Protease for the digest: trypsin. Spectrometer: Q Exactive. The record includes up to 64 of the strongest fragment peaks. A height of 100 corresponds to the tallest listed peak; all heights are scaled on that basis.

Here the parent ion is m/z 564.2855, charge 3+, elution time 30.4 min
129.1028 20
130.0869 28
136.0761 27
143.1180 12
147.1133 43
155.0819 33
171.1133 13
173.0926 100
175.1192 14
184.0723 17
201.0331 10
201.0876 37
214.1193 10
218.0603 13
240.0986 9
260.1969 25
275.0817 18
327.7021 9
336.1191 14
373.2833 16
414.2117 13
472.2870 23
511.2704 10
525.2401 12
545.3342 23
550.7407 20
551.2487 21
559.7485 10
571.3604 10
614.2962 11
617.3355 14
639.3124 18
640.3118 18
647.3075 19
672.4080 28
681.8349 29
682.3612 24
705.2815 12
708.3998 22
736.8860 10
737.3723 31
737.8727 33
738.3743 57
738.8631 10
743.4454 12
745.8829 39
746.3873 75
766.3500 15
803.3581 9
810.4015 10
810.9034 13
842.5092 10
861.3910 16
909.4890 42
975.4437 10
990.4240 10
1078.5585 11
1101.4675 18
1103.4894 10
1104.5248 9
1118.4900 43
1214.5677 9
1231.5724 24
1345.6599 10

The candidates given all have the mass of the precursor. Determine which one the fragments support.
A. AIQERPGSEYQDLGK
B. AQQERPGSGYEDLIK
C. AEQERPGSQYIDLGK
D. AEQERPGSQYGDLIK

(D)
b and y ion matches: 2 for A, 6 for B, 8 for C and 10 for D.

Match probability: 0.99
Assigned peaks:
ion	m/z
a2+	173.09
y13-NH3++ 2nd isotope	738.37
y1+	147.11
y13++	745.88
b2+	201.09
y13-NH3++ isotope	737.87
y13-NH3++	737.37
y1-NH3+	130.09
imm Y	136.08
y2+	260.20
y5+	545.33
y6+	708.40
y1-H2O+	129.10
y3+	373.28
YGD internal	336.12
y11++	617.34
y14++ isotope	810.90
QER internal	414.21
b5+	614.30
y13-H2O++	736.89
y12-NH3+	1345.66
y14++	810.40